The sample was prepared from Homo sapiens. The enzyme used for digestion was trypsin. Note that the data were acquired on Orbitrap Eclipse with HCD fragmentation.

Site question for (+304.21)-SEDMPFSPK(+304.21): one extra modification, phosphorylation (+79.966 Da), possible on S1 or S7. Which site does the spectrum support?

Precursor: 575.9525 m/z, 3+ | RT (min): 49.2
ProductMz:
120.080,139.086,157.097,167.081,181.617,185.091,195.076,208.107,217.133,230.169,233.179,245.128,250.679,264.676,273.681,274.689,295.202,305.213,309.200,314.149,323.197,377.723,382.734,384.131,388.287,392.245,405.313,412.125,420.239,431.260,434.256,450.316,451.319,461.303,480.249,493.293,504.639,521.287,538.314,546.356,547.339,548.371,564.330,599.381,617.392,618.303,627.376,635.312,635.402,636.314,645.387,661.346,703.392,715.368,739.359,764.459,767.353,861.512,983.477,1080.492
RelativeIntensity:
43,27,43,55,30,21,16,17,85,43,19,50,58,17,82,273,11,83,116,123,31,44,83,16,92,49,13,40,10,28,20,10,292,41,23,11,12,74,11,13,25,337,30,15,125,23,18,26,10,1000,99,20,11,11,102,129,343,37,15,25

The fragment evidence, b2 at 521.287, b3 at 636.314 and b4 at 767.353, agrees with S7 but not with S1. Modified at S7: (+304.21)-SEDMPFS(+79.97)PK(+304.21).

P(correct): 99%
Ion assignments: b3 636.314 | b4 767.353 | y2 548.371 | y1 451.319 | y2^2+ 274.689 | y4-H3PO4 764.459 | y3-H3PO4 617.392 | y3-H3PO4^2+ 309.200 | a4 739.359 | PF-CO internal 217.133 | intact tag 305.213 | y4-H3PO4^2+ 382.734 | b2 521.287 | PF internal 245.128 | b1 392.245 | imm. F 120.080 | PFS(+79.97) internal 412.125 | y5-H3PO4 861.512 | y5-H3PO4^2+ 431.260 | b7-H3PO4 1080.492 | y5^2+ 480.249 | b3-H2O 618.303 | a2 493.293 | y3 715.368